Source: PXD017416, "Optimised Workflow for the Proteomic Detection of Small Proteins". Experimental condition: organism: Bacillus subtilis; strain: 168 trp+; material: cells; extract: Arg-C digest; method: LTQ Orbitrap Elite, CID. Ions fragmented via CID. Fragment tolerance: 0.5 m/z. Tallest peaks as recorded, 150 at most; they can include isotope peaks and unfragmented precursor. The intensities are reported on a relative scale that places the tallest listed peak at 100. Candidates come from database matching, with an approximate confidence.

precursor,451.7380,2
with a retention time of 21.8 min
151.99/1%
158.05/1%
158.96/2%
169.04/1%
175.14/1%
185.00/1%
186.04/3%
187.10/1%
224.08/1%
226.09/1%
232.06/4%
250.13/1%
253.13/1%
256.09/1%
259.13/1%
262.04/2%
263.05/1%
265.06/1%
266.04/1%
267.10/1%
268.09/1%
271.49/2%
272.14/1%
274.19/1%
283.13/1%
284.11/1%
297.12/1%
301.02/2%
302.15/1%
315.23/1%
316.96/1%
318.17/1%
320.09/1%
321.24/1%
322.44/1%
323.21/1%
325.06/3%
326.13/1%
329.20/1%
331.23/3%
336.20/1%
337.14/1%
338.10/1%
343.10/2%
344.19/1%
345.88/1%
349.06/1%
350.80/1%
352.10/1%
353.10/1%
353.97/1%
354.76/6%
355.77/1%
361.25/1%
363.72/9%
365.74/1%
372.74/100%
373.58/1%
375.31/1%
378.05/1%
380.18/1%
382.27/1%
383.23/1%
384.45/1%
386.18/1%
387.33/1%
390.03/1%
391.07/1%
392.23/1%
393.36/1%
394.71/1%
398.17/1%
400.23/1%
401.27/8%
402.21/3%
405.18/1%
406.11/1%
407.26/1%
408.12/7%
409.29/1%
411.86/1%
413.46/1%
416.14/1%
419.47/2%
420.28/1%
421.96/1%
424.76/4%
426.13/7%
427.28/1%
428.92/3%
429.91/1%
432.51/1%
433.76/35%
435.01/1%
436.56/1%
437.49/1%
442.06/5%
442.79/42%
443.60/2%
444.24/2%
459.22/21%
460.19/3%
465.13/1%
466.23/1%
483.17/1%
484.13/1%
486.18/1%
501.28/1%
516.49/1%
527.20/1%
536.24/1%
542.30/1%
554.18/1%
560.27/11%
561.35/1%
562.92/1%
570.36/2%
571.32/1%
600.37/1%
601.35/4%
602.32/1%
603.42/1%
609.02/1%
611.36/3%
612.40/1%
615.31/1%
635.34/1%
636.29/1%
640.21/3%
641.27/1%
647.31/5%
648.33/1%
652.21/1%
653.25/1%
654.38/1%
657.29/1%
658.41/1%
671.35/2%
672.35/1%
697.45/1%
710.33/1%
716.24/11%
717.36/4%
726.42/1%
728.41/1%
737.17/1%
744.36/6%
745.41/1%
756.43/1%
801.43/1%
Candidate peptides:
1) TGPSTGAVGR | almost certain, 99%
Mods: none | Formula: C36H63N13O14 | Error: -0.3 ppm | Explained intensity: 58% | Bonds covered: 8 of 9 | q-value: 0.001 | Specificity: one end was not made by the enzyme | Stretches of unproven order: G9-R10
Matched peaks: y2+ (232.06), b4-H2O+ (325.06), y3+ (331.23), b4+ (343.10), y8-H2O++ (363.72), y8++ (372.74), y9++ (401.27), y4+ (402.21), b5-H2O+ (426.13), b5-H2O+ iso1 (427.28), parent-H2O++ (442.79), b5+ (444.24), y5+ (459.22), y5+ iso1 (460.19), y6+ (560.27), y6+ iso1 (561.35), y7+ (647.31), y7+ iso1 (648.33), y8+ (744.36), y8+ iso1 (745.41)